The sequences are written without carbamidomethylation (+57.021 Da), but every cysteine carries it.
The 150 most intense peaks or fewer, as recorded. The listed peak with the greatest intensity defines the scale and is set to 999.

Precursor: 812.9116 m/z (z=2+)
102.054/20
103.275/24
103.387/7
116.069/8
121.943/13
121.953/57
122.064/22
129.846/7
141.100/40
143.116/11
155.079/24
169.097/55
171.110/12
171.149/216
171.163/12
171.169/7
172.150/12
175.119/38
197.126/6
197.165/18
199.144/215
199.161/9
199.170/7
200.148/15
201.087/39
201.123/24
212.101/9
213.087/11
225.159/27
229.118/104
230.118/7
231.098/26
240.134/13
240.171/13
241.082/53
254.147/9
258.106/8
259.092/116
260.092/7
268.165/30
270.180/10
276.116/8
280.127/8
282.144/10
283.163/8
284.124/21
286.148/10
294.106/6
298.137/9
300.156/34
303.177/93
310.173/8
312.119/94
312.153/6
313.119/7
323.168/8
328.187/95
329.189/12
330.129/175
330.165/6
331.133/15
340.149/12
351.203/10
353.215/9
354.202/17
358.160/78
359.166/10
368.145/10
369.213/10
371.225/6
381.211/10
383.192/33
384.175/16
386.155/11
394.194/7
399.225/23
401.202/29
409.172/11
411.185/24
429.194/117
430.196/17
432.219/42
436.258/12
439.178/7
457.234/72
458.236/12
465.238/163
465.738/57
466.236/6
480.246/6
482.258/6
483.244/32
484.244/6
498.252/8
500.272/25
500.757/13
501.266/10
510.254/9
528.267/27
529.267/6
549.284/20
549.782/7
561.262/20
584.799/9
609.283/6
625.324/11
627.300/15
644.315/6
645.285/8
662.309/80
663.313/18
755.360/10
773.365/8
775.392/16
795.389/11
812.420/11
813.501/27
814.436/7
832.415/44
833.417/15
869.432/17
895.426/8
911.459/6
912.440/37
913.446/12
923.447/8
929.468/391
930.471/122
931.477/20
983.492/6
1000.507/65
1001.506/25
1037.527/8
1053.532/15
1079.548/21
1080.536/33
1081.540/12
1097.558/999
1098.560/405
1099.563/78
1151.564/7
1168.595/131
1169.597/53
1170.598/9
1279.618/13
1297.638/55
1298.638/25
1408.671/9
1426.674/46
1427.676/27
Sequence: VVEEAPAPGITEEQR
ID confidence: 99%
Elemental formula: C69H113N19O26
Calculated monoisotopic mass: 1623.8104 Da
Share of listed intensity explained: 84%
Bond coverage: 13 of 14
Measured neutral mass: 1623.809 Da
Stretches of unproven order: none
Marked peaks: immonium E at 102.054; AP internal at 169.097; a2 at 171.149; a2 13C at 172.150; y1 at 175.119; b2 at 199.144; b2 13C at 200.148; EA internal at 201.087; VE-28 internal at 201.123; TE-18 internal at 213.087; VE internal at 229.118; TE internal at 231.098; APA internal at 240.134; EE-18 internal at 241.082; EQ internal at 258.106; EE internal at 259.092; EE internal 13C at 260.092; PGI internal at 268.165; y2-17 at 286.148; y2 at 303.177; b3-18 at 310.173; EEA-18 internal at 312.119; PAPG internal at 323.168; b3 at 328.187; b3 13C at 329.189; EEA internal at 330.129; EEA internal 13C at 331.133; VEE-18 internal at 340.149; VEE internal at 358.160; VEE internal 13C at 359.166; PGIT internal at 369.213; GITE internal at 401.202; VEEA internal at 429.194; VEEA internal 13C at 430.196; y3 at 432.219; PAPGI internal at 436.258; y8^2+ at 465.238; y8^2+ 13C at 465.738; y8^2+ 13C2 at 466.236; PGITE internal at 498.252; a5 at 500.272; y9^2+ at 500.757; b5-18 at 510.254; b5 at 528.267; b5 13C at 529.267; y10^2+ at 549.284; y10^2+ 13C at 549.782; y4 at 561.262; y11^2+ at 584.799; b6 at 625.324; PGITEE internal at 627.300; y5-17 at 645.285; y5 at 662.309; y5 13C at 663.313; y6 at 775.392; y7 at 832.415; y7 13C at 833.417; y8-18 at 911.459; y8-17 at 912.440; y8-17 13C at 913.446; y8 at 929.468; y8 13C at 930.471; y8 13C2 at 931.477; y9 at 1000.507; y9 13C at 1001.506; y10-18 at 1079.548; y10-17 at 1080.536; y10-17 13C at 1081.540; y10 at 1097.558; y10 13C at 1098.560; y10 13C2 at 1099.563; y11-17 at 1151.564; y11 at 1168.595; y11 13C at 1169.597; y11 13C2 at 1170.598; y12-18 at 1279.618; y12 at 1297.638; y12 13C at 1298.638; y13-18 at 1408.671; y13 at 1426.674; y13 13C at 1427.676

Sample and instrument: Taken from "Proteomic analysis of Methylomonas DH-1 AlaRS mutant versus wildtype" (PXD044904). Derived from Methylomonas sp. Sample conditions: strain: DH-1; material: cells; medium: nitrate mineral salts medium with 20% methane. Digestion: trypsin. Instrument = Q Exactive Plus; fragmentation = HCD.